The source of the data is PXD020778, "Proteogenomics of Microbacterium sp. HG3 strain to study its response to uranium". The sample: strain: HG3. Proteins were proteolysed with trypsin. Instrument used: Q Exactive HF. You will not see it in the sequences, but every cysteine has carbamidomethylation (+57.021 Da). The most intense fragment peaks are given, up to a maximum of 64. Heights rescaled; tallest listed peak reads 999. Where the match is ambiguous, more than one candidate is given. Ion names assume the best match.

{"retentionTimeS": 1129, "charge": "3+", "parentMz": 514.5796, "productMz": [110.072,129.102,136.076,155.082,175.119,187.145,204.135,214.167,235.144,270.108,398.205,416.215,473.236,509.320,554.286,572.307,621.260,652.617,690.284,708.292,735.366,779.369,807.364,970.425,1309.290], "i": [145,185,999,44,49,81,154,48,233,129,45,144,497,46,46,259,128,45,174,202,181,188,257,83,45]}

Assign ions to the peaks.
204.135 y2
416.215 y4
473.236 y5
572.307 y6
735.366 y7
621.260 b5
708.292 b6
807.364 b7
970.425 b8
129.102 y1-H2O
398.205 y4-H2O
690.284 b6-H2O
779.369 a7
155.082 GP internal
270.108 GPD internal
136.076 Y immonium

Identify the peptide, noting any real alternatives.
#1 YREGDSVYVGPDGK: 99%

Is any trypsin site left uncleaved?
The peptide has 1, after R2.